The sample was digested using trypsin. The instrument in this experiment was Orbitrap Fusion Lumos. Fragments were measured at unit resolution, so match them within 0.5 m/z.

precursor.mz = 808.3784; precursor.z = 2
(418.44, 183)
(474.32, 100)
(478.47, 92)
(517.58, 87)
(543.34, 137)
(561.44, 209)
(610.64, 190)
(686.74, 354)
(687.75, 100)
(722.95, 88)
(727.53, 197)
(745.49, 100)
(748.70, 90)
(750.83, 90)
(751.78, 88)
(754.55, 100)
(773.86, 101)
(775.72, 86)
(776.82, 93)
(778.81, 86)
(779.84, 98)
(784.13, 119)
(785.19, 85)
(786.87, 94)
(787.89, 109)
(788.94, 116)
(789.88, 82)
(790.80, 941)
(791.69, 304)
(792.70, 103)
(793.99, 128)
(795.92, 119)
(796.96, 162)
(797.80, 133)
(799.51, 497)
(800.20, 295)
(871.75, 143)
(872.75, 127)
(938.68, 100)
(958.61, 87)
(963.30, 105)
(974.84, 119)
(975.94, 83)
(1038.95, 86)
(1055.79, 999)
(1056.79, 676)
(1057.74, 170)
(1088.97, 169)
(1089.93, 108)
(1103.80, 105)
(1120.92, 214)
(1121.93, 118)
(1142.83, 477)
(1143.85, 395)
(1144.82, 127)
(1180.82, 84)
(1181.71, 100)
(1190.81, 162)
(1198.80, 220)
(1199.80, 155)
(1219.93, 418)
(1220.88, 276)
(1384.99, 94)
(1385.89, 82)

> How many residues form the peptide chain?
Residue count: 15.

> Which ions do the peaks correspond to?
y3 418.44, y4 517.58, y7 871.75, y8 958.61, y9 1055.79, y10 1142.83, y13++ 686.74, b5 474.32, b6 561.44, b8 745.49, b12 1198.80, b6-H2O 543.34, b8-H2O 727.53, b12-H2O 1180.82, precursor-H2O++ 799.51, y9 isotope 1056.79, y10 isotope 1143.85, b12 isotope 1199.80

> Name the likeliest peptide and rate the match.
- DETGASPSPWAVWGR [99%]

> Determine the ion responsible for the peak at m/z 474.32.
The identity of the m/z 474.32 peak is b5: the first 5 residues (DETGA), charge 1+.

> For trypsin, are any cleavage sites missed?
Zero missed sites.

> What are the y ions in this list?
y3, y4, y7, y8, y9, y10 and y13.